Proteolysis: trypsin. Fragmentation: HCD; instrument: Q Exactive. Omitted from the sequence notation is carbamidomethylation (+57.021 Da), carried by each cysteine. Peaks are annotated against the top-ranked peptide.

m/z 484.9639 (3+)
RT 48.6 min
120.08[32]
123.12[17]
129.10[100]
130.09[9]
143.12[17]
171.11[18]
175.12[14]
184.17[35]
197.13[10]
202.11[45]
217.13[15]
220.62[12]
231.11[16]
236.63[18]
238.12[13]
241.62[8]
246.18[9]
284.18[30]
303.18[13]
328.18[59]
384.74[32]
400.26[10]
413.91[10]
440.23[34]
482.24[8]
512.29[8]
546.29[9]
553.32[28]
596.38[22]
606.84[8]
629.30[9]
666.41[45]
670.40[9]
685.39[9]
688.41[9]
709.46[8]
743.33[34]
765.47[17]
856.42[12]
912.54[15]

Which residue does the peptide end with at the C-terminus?
The residue is arginine (R).

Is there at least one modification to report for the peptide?
The answer is no.

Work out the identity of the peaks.
175.12: y1, 303.18: y2, 440.23: y3, 220.62: y3²⁺, 553.32: y4, 666.41: y5, 765.47: y6, 912.54: y7, 670.40: y11²⁺, 688.41: b6, 512.29: y8-H2O²⁺, 120.08: immonium F

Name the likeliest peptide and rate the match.
LKGLEFVLIHQR
Est. probability: 0.99
Lower-ranked matches: none found

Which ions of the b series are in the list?
b6.

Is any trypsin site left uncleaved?
missed=1; after K2.